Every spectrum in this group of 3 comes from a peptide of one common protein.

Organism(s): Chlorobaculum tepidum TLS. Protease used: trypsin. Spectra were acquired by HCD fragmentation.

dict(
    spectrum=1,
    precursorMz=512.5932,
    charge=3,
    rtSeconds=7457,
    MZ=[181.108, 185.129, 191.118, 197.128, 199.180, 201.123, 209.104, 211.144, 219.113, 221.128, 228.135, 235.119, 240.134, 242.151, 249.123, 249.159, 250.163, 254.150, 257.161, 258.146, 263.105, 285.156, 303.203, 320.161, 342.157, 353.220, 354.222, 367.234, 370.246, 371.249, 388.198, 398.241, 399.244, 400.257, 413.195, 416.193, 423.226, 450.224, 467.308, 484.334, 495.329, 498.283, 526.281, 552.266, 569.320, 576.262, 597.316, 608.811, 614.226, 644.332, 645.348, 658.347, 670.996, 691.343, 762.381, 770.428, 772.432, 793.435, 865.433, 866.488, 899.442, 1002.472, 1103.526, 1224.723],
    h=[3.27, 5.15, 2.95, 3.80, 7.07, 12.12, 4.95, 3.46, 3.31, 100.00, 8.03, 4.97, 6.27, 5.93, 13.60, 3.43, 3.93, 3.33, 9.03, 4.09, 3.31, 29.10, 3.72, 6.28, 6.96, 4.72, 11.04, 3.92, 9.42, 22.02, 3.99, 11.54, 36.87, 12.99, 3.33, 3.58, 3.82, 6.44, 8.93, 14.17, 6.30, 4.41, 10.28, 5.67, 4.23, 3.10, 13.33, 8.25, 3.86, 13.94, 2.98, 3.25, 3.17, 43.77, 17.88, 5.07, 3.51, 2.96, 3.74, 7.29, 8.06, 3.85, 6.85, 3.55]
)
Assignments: 423.23 is y(3), 691.34 is y(6), 762.38 is y(7), 899.44 is y(8), 450.22 is y(8)^2+, 1103.53 is y(10), 552.27 is y(10)^2+, 608.81 is y(11)^2+, 644.33 is y(12)^2+, 249.12 is b(2), 320.16 is b(3), 258.15 is y(2)-H2O, 221.13 is a(2), 242.15 is internal ALG, 342.16 is internal GFH, 413.20 is internal GFHA, 416.19 is internal PGNF
Rank 1: TFALGFHAPGNFEK (confidence 0.99)

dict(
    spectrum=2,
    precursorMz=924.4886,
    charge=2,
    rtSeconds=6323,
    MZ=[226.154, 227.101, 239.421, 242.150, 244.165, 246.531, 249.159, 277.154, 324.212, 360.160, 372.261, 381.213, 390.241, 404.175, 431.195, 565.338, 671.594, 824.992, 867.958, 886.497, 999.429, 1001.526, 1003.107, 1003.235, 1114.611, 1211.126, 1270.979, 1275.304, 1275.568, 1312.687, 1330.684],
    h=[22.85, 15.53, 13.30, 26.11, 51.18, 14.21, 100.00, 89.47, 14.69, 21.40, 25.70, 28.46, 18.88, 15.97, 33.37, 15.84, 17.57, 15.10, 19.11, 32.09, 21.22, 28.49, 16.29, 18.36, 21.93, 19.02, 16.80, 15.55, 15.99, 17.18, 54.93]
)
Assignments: 244.17 is y(2), 372.26 is y(3), 886.50 is y(8), 1001.53 is y(9), 1114.61 is y(10), 1330.68 is y(12), 277.15 is b(2), 390.24 is b(3), 226.15 is y(2)-H2O, 1275.57 is b(11)-NH3, 249.16 is a(2), 242.15 is internal LQ
Rank 1: YLLQSEIDSDQLAKPK (confidence 0.99)

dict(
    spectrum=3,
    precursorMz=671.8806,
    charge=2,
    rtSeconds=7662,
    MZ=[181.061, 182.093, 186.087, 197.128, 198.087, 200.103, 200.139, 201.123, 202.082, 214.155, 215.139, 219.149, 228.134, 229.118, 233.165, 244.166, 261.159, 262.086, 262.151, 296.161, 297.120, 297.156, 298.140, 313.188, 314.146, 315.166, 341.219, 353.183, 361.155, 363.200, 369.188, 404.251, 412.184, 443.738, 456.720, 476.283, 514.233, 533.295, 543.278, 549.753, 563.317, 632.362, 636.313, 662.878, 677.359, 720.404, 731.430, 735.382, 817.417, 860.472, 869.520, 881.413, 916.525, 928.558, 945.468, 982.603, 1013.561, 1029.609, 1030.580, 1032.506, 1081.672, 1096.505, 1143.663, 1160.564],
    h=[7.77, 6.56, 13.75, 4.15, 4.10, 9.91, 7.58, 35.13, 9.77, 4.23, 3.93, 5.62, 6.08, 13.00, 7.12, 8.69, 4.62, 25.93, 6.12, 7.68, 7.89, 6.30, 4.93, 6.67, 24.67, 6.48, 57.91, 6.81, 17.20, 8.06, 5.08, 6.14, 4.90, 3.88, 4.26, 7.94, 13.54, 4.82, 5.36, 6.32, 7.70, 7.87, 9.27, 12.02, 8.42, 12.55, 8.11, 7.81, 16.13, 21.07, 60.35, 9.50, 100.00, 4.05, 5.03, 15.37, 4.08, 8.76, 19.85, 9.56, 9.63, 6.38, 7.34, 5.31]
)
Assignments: 404.25 is y(4), 533.30 is y(5), 632.36 is y(6), 731.43 is y(7), 860.47 is y(8), 1030.58 is y(10), 1143.66 is y(11), 200.10 is b(2), 313.19 is b(3), 1013.56 is y(10)-NH3, 182.09 is b(2)-H2O, 296.16 is b(3)-NH3, 353.18 is b(4)-NH3, 662.88 is precursor-H2O^2+
Rank 1: QAIGIEVVESAVK (confidence 0.99)

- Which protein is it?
  Uncharacterized RNA methyltransferase CT0009 (CT0009, Q8KGF9).

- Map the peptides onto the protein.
  YLLQSEIDSDQLAKPK (151-166), TFALGFHAPGNFEK (167-180), QAIGIEVVESAVK (357-369).

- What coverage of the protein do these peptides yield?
  9% (43 of 483 residues).